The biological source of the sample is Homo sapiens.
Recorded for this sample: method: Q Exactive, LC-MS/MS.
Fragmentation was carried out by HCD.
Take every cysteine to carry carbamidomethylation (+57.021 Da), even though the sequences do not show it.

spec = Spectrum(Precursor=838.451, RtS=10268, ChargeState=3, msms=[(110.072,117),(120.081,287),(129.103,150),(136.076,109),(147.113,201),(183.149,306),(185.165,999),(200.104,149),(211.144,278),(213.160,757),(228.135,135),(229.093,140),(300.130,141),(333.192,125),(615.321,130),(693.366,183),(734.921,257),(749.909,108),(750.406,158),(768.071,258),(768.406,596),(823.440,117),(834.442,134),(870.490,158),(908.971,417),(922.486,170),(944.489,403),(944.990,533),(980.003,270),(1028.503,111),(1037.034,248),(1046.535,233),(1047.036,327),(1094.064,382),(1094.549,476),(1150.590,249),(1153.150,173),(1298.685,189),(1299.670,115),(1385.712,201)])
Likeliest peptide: IVINNAAGNFISPTERLSPNAWK selected as M+1
Probability: 90%
Modifications: none; Monoisotopic mass: 2511.3234 Da; Intensity explained: 70%; Bond coverage: 13 of 22; Protein's organism: Homo sapiens; Residues whose order the peaks leave open: I1-V2, G8-N9, P13-S18, P19-A21
What each peak is:
185.17: a2
213.16: b2
944.99: y17++ isotope
908.97: y16++
944.49: y17++
1094.06: y20++
1047.04: b20-NH3++ isotope
120.08: F immonium
980.00: y18++
1150.59: y21++
1037.03: y19++
1046.54: b20-NH3++
1385.71: y12
147.11: y1
1298.69: y11
693.37: y12++
750.41: y13++ isotope
129.10: y1-H2O
200.10: internal AAG
300.13: internal NNA
229.09: internal NN
228.14: internal IN
615.32: y5
333.19: y2
823.44: y14++
1028.50: y19-NH3++
749.91: y13++